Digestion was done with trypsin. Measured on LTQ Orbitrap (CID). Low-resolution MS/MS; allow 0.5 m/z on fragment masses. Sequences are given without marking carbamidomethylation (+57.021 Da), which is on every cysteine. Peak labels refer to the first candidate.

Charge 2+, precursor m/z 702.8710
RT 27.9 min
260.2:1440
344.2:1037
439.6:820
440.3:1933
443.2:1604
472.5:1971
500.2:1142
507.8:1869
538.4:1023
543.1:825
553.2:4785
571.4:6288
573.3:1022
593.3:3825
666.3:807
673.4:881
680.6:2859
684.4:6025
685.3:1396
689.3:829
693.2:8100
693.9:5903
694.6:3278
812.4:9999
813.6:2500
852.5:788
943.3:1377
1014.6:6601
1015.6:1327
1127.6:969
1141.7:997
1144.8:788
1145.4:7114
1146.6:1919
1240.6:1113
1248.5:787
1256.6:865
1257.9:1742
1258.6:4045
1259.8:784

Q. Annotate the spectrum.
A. 260.2 y2, 440.3 a4, 472.5 b9++, 507.8 b10++, 538.4 b5-NH3, 573.3 b11++, 593.3 y5, 693.9 prec-H2O++, 812.4 b8, 813.6 b8 isotope, 1014.6 b10, 1015.6 b10 isotope, 1145.4 b11, 1240.6 b12-H2O, 1248.5 y12, 1258.6 b12, 1259.8 b12 isotope

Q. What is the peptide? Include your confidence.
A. {"RPITSAADMAMLK": "99%"}

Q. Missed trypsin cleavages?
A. The peptide contains none.

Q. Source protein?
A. 2,3-diketo-L-gulonate-binding periplasmic protein YiaO (yiaO_4, A0A136WDE6, Anaerotignum neopropionicum), residues 176 to 188.